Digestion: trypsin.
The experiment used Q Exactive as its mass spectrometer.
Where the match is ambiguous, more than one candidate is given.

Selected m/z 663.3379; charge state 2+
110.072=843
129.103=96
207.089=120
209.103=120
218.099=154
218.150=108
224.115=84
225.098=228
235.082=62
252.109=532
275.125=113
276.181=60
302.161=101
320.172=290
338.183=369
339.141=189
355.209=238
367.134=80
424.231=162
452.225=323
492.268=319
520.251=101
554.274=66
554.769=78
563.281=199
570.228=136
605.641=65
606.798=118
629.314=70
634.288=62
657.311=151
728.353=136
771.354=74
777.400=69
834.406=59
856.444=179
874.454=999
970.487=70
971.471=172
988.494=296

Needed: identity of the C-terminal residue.
K, lysine.

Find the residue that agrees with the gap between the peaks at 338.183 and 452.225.
The interval measures 114.042 and matches asparagine (N), residue mass 114.043.

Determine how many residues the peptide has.
12 amino acid residues.

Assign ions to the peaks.
* 218.150 = y2 +AK
* 355.209 = y3 +H
* 492.268 = y4 +H
* 777.400 = y7 +LGD
* 874.454 = y8 +P
* 988.494 = y9 +N
* 563.281 = y10(2+) +H
* 606.798 = y11(2+) +S
* 338.183 = b3 +ISH
* 452.225 = b4 +N
* 834.406 = b8
* 971.471 = b9 +H
* 554.769 = b10(2+) +H
* 129.103 = y1-18
* 856.444 = y8-18
* 970.487 = y9-18
* 554.274 = y10-18(2+)
* 320.172 = b3-18
* 424.231 = a4
* 207.089 = int. SH-18
* 209.103 = int. HA
* 224.115 = int. HN-28
* 225.098 = int. SH
* 252.109 = int. HN
* 275.125 = int. HH
* 339.141 = int. SHN
* 520.251 = int. PLGDH
* 657.311 = int. PLGDHH
* 110.072 = Imm-H

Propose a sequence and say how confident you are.
ISHNPLGDHHAK
Confidence: 0.99

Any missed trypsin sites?
Zero.

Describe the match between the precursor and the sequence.
The calculated value is m/z 663.3391, and the resulting error is -1.8 ppm.

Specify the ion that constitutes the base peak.
m/z 874.454 represents y8, namely the last 8 residues (PLGDHHAK), charge 1+.

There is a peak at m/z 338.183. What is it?
m/z 338.183 is due to b3, that is, the first 3 residues (ISH), charge 1+.